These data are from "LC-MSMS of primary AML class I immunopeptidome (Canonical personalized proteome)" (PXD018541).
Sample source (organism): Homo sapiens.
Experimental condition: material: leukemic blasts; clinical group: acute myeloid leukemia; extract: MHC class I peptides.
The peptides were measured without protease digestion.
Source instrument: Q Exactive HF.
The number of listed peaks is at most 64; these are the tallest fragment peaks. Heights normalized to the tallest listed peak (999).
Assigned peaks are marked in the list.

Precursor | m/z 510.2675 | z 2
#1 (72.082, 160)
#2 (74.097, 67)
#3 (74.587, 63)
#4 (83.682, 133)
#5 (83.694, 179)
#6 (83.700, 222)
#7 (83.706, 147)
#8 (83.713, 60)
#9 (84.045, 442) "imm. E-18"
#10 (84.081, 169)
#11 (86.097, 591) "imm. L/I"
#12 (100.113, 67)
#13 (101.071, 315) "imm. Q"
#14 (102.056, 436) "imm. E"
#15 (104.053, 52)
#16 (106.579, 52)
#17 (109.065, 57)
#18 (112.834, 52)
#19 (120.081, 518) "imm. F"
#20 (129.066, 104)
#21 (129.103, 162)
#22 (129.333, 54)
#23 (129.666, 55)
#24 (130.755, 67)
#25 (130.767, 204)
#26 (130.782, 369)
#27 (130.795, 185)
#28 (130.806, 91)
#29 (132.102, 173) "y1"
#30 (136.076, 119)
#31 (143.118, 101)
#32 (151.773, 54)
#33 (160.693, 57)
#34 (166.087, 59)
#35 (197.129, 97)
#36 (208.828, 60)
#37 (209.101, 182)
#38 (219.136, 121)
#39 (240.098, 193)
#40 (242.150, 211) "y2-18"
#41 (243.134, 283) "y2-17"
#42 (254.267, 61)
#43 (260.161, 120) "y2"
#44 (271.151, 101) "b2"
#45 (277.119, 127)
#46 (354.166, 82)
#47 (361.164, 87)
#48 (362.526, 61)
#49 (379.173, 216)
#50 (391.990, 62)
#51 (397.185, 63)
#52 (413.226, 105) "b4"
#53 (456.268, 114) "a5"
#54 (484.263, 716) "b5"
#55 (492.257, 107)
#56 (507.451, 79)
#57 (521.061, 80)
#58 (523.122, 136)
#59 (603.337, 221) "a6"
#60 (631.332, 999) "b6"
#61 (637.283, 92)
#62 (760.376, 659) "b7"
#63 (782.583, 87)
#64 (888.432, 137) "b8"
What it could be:
1. NRAAAFEQL (confidence 99%)
Molecular formula: C44H70N14O14
Monoisotopic mass: 1018.5196 Da
Bond coverage: 6 of 8
Source protein: Mitochondrial import receptor subunit TOM70 (TOMM70, O94826)
Position in protein: 158-166
Protein's organism: Homo sapiens
Precursor neutral mass: 1018.520 Da
Order not fixed by the main ion series: N1-R2